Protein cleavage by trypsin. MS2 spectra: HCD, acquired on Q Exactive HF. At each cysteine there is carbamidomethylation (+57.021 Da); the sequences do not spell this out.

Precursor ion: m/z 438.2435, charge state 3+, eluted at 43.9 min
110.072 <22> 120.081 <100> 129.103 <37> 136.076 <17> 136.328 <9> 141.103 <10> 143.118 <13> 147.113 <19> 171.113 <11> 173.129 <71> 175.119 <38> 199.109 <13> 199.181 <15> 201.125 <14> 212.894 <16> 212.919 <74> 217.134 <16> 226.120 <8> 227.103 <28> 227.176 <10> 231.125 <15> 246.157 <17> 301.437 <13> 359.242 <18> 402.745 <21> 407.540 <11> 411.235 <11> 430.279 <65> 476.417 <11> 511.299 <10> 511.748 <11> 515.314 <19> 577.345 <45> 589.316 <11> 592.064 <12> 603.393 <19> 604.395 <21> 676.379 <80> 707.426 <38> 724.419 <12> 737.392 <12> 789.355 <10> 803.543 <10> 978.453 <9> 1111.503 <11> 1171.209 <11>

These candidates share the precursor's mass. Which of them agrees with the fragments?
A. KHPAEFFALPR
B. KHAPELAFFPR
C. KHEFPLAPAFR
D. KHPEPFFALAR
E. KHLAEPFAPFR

Option: D; peptide: KHPEPFFALAR. b and y ions matched to peaks: 1 for A, 2 for B, 1 for C, 8 for D and 2 for E.

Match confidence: 0.99
Peak identities:
mz,ion
110.07,imm. H
120.08,imm. F
175.12,y1
246.16,y2
359.24,y3
411.24,y7²⁺
430.28,y4
577.35,y5
589.32,b5
724.42,y6